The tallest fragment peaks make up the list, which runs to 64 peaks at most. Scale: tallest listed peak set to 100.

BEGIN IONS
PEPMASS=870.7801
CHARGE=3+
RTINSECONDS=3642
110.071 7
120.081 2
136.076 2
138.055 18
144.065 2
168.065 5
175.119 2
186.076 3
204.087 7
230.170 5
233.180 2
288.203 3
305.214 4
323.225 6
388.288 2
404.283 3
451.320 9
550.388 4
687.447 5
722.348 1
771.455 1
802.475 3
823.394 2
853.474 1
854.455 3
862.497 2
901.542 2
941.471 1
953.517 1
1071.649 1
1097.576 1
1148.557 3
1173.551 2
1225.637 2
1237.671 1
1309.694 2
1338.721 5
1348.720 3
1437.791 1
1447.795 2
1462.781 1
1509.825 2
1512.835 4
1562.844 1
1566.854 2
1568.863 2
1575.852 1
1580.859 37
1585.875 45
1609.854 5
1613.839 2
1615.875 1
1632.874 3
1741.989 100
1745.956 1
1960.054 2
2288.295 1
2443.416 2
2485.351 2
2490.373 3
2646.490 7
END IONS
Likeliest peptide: [TMTpro]-QC[Carbamidomethyl]ETPLDPQNGIVHVNTDIR (90%)
Mods: a TMTpro tag on the N-terminus and carbamidomethylation on C2
Monoisotopic mass: 2609.3192 Da
Precursor mass error: -0.3 ppm
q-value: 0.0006
Observed mass: 2609.318 Da
Interpreted peaks:
imm(H)	110.071
y_1	175.119
y_2	288.203
cleaved tag	305.214
b_3	722.348
b_4	823.394
y_7	854.455
y_8	953.517
b_7	1148.557
y_11	1237.671
y_13	1462.781

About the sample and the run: The biological material was derived from Rattus norvegicus. Experimental condition: material: hippocampus; time: young adult (8 weeks old at start); tmt mix: ethanol gavage and water gavage rats; fraction: 15. Digestion: trypsin. The measurements were made on Q Exactive HF.